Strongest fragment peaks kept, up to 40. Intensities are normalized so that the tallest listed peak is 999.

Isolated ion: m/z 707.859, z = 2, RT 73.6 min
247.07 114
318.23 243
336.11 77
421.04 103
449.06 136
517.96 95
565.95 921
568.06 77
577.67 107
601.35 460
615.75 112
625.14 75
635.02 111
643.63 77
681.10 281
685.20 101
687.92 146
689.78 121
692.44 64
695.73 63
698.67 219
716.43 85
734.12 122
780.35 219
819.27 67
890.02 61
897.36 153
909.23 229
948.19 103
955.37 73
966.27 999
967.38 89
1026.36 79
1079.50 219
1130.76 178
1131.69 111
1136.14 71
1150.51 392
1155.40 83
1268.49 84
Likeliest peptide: YTALGEVYEELK 99%
Molecular formula: C65H99N13O22
Explained intensity: 55%
Backbone bonds with an ion: 10 of 11
Residues the ladder does not order: Y1-T2
Peaks accounted for:
247.07 114 b2-H2O+
318.23 243 none
336.11 77 b3+
421.04 103 a4+
449.06 136 b4+
517.96 95 y4+
565.95 921 none
568.06 77 none
577.67 107 none
601.35 460 none
615.75 112 none
625.14 75 none
635.02 111 b6+
643.63 77 none
681.10 281 y5+
685.20 101 none
687.92 146 none
689.78 121 none
692.44 64 none
695.73 63 none
698.67 219 precursor-H2O++
716.43 85 none
734.12 122 b7+
780.35 219 y6+
819.27 67 none
890.02 61 none
897.36 153 b8+
909.23 229 y7+
948.19 103 y8-H2O+
955.37 73 none
966.27 999 y8+
967.38 89 y8+ isotope
1026.36 79 b9+
1079.50 219 y9+
1130.76 178 none
1131.69 111 none
1136.14 71 none
1150.51 392 y10+
1155.40 83 b10+
1268.49 84 b11+

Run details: The enzyme used for digestion was trypsin. Measured on Orbitrap Fusion Lumos (CID). Fragments were measured at unit resolution, so match them within 0.5 m/z.